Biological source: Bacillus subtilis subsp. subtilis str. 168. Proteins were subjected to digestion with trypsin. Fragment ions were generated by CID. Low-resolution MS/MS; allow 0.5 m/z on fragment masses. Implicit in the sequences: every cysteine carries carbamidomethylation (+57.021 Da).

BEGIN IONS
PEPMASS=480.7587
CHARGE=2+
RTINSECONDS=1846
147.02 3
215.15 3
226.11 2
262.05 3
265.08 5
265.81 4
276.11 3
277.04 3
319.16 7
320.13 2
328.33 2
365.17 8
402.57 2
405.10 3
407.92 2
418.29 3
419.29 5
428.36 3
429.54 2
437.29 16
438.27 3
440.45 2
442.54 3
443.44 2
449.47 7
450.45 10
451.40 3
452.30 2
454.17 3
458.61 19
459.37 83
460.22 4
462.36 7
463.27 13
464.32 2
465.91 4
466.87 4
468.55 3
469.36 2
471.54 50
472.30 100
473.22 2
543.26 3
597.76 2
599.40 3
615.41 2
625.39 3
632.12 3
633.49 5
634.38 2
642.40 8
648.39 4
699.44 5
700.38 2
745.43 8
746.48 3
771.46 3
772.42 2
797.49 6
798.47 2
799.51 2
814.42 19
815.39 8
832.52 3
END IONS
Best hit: (carb)-IRETVGDK (fair, 80%) or something else (speculative, 20%)
Explained peaks:
319.16: y3
418.29: y4
648.39: y6
543.26: b4
642.40: b5
699.44: b6
814.42: b7
625.39: b5-NH3
797.49: b7-NH3
471.54: p-H2O²⁺
700.38: b6 M+1
798.47: b7-NH3 M+1
815.39: b7 M+1